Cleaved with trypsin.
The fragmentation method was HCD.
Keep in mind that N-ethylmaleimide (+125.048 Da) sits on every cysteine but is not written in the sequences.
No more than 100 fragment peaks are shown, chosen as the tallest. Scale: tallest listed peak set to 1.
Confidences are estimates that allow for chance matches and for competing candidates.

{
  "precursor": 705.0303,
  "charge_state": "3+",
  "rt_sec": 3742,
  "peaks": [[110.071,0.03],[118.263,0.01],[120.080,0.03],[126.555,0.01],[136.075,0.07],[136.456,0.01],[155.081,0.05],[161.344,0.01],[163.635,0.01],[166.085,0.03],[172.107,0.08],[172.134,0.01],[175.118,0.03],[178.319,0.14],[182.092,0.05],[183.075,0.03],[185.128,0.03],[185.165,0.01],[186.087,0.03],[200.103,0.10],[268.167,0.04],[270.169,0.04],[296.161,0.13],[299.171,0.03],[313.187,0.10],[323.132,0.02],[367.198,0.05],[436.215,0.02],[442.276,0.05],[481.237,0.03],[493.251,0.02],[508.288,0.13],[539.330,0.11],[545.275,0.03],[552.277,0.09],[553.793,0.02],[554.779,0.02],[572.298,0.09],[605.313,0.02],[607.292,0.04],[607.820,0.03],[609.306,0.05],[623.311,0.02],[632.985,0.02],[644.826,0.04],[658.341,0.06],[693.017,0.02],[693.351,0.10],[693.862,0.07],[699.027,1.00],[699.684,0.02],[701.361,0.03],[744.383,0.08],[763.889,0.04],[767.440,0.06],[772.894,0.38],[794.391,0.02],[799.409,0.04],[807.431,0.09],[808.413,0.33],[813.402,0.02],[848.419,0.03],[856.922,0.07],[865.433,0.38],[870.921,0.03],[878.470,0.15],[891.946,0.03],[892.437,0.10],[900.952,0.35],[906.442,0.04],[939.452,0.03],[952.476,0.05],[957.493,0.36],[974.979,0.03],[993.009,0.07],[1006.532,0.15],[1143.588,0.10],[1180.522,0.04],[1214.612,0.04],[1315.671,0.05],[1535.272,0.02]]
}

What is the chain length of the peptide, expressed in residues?
Its length is 21 residues.

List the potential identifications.
QALANAGTATAHQALADFSVR
Chance of being right: 0.99

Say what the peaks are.
- parent-H2O+++, 699.027
- y17++, 865.433
- y15++, 772.894
- y19++, 957.493
- y18++, 900.952
- y16++, 808.413
- y8, 878.470
- y9, 1006.532
- y4, 508.288
- b3-NH3, 296.161
- y18-NH3++, 892.437
- b3, 313.187
- y10, 1143.588
- b2, 200.103
- y7, 807.431
- b6-NH3, 552.277
- y10++, 572.298
- y14++, 744.383
- a2, 172.107
- y20++, 993.009
- y17-NH3++, 856.922
- y13++, 693.862
- y12++, 658.341
- b11-H2O, 952.476
- b2-H2O, 182.092
- y12, 1315.671
- b4-NH3, 367.198
- b14-H2O++, 644.826
- y16-H2O++, 799.409
- y15-H2O++, 763.889
- b12-H2O++, 545.275
- y1, 175.118
- internal LAN, 299.171
- imm(F), 120.080
- y18-H2O++, 891.946
- imm(H), 110.071
- y11++, 607.820
- b5-NH3, 481.237
- internal AL, 185.128
- b2-NH3, 183.075
- internal AN, 186.087
- b15-H2O++, 701.361
- b17-H2O++, 794.391
- y5, 623.311

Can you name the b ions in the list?
b2 and b3.

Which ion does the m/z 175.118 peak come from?
The identity of the m/z 175.118 peak is y1: the last residue (R), charge 1+.

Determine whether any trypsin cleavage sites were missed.
Zero.

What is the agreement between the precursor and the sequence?
The error is -1.0 ppm, given a calculated m/z of 705.0310.